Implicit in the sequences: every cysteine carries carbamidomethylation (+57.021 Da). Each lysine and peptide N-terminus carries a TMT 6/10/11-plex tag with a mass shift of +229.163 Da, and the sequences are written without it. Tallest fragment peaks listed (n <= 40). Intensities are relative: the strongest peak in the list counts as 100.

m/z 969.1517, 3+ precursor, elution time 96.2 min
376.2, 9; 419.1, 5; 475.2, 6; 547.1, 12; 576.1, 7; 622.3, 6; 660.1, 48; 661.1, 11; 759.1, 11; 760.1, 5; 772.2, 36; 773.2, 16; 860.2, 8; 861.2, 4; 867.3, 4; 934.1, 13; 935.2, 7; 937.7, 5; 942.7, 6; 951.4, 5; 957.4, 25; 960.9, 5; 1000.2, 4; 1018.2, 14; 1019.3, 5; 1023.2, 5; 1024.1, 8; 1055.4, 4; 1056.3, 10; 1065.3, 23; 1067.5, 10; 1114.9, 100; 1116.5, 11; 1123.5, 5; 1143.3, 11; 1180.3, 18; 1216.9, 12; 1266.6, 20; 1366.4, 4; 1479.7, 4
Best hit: AFGAPVPSVQW(+31.99)LDEEGTTVLQDER
Probability correct: 0.35
Other possibilities: none of these 0.65
Peak identities:
b19-18^2 1114.9
y5 660.1
b6 772.2
b18-18^2 or b18-17^2 1065.3
b20^2 1180.3
b6 13C 773.2
y9 1018.2
y4 547.1
y5 13C 661.1
y6 759.1
y18^2 1067.5
y7 860.2
b4 576.1
y3 419.1
b17^2 1023.2
y9 13C 1019.3
y6 13C 760.1
b19^2 1123.5
y7 13C 861.2
b23^2 1366.4
b9 1055.4

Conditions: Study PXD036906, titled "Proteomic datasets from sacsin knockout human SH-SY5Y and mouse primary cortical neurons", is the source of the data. Source species: Mus musculus. The proteins underwent trypsin digestion. The method of fragmentation was CID. MS2 resolution: low (0.5 m/z tolerance).